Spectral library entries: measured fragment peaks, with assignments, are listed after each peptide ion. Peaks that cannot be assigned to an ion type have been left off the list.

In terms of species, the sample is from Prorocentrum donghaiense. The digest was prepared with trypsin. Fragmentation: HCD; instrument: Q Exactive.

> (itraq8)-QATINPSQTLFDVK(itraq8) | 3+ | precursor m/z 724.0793
101.07 225 imm Q
295.14 107 PSQ-H2O internal
305.21 207 tag ion
313.15 126 PSQ internal
433.27 371 b_1
451.31 733 y_1
504.30 203 b_2
550.38 417 y_2
587.34 168 b_3-H2O
605.35 286 b_3
665.41 270 y_3
700.42 113 b_4-H2O
718.43 358 b_4
812.48 391 y_4
814.47 94 b_5-H2O
832.48 999 b_5
925.56 47 y_5
1016.55 91 b_7
1026.60 96 y_6
Estimated confidence: very strong

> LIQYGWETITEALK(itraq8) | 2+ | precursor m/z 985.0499
101.07 839 imm Q
136.08 210 imm Y
159.09 600 imm W
197.13 44 TI-H2O internal
199.18 815 a_2
215.14 49 TI internal
216.11 104 GW-CO internal
227.18 428 b_2
242.15 190 IQ internal
244.11 290 GW internal
264.13 261 QY-CO internal
292.13 250 QY internal
305.21 188 tag ion
316.13 94 WE internal
349.15 216 QYG internal
355.23 460 b_3
373.15 126 GWE internal
407.17 106 YGW internal
451.32 999 y_1
462.23 107 IQYG internal
564.40 394 y_2
635.44 400 y_3
746.46 42 y_4-H2O
764.48 237 y_4
865.53 574 y_5
978.61 205 y_6
1079.65 252 y_7
1208.69 183 y_8
1394.78 99 y_9
1451.80 111 y_10
1614.87 84 y_11
Estimated confidence: very strong

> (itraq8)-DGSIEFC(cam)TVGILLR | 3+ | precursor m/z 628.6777
102.06 363 imm E
133.04 248 imm C(cam)
158.09 194 y_1-NH3
175.12 999 y_1
271.18 179 y_2-NH3
305.21 381 tag ion
420.24 263 b_1
546.28 238 b_3-H2O
564.29 487 b_3
571.39 579 y_5
670.46 154 y_6
677.37 287 b_4
771.51 338 y_7
806.42 582 b_5
931.54 182 y_8
Estimated confidence: very strong